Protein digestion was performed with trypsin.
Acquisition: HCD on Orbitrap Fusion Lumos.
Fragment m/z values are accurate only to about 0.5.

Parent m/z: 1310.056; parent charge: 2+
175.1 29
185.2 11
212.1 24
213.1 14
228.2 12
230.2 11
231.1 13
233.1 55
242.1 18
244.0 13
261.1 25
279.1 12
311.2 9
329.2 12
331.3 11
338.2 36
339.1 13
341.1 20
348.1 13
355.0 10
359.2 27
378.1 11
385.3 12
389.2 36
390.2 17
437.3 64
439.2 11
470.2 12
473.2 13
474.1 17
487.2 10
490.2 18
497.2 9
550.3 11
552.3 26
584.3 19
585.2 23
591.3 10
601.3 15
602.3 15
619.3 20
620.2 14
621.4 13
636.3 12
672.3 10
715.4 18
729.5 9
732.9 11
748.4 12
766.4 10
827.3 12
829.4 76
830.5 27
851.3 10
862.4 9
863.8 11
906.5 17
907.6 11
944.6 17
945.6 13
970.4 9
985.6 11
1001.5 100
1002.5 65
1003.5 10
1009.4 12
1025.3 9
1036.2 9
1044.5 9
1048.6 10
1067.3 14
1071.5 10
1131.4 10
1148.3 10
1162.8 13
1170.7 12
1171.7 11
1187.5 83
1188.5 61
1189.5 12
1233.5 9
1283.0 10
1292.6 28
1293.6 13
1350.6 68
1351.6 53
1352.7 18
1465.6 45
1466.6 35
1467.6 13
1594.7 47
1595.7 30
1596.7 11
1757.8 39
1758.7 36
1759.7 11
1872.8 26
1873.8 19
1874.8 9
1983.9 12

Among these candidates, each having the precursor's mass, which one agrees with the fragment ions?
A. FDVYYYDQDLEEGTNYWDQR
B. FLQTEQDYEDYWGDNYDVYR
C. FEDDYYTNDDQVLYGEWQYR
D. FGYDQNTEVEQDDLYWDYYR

Option B: FLQTEQDYEDYWGDNYDVYR.

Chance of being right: 99%
Fragment matches:
175.1  y1
338.2  y2
437.3  y3
552.3  y4
715.4  y5
829.4  y6
944.6  y7
1001.5  y8
1187.5  y9
1350.6  y10
1465.6  y11
1594.7  y12
1757.8  y13
1872.8  y14
261.1  b2
389.2  b3
490.2  b4
619.3  b5
862.4  b7
473.2  b4-NH3
601.3  b5-H2O
602.3  b5-NH3
233.1  a2
591.3  a5
830.5  y6+i
945.6  y7+i
1002.5  y8+i
1188.5  y9+i
1351.6  y10+i
1466.6  y11+i
1595.7  y12+i
1758.7  y13+i
1873.8  y14+i